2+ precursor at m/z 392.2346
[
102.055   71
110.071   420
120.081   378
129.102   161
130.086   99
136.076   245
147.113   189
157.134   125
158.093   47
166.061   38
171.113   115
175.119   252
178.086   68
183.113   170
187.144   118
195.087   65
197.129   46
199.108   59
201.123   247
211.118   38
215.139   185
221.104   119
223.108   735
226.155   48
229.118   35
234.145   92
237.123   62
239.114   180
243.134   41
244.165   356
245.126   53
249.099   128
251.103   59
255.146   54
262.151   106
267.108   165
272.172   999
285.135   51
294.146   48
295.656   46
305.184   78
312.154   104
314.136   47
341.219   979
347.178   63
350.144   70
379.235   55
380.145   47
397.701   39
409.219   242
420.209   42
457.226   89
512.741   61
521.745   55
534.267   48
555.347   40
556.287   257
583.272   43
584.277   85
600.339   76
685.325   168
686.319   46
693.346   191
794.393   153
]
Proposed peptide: EVTIPPK (strong)
Mods: none
Chemical formula: C36H62N8O11
Protein's organism: Homo sapiens
Measured neutral mass: 782.455 Da
Stretches of unproven order: E1-V2, T3-I4
Fragment annotation:
ion	m/z
y3	341.219
y2	244.165
a2	201.123
y1	147.113
y1-H2O	129.102
b3-H2O	312.154
y1-NH3	130.086
a1	102.055
y2-H2O	226.155
y5	555.347
b2	229.118
Further peaks fit a co-eluting peptide: LEHTHFFSR (3+, m/z 391.87): y1 175.119, b2 243.134, y2 262.151, y3 409.219, y4 556.287, y5 693.346, y6 794.393

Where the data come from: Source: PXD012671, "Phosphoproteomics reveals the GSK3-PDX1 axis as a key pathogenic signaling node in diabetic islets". Species listed for the study: Homo sapiens and Mus musculus. Conditions of this sample: material: pancreatic islets. The protease here was trypsin. The instrument in this experiment was Q Exactive; ions were fragmented by HCD.